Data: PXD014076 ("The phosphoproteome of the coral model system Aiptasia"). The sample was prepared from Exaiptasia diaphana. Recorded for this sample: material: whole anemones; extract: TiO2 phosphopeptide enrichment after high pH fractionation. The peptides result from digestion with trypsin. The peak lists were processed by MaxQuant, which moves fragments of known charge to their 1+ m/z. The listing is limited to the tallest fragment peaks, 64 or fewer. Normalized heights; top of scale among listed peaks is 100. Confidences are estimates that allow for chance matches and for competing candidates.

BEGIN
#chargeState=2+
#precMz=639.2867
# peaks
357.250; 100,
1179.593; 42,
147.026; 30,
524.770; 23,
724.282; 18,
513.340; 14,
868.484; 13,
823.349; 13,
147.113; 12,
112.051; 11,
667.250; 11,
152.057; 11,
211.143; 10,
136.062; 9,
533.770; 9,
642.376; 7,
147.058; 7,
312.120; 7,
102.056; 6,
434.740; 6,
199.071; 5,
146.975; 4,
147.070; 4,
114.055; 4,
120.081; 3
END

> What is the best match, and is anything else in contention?
(ac)-AES(ph)PEEGVPLK - 99%

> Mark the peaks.
102.06 Imm-E; 114.06 b1; 147.11 y1; 211.14 internal PL; 312.12 b3-H3PO4; 357.25 y3; 434.74 y8 2+; 513.34 y5; 533.77 y10-H3PO4 2+; 642.38 y6; 724.28 b7-H3PO4; 823.35 b8-H3PO4; 868.48 y8

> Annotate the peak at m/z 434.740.
The annotation at m/z 434.740 is y8 2+, which stands for the last 8 residues (PEEGVPLK), charge 2+.

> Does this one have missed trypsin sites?
No, none.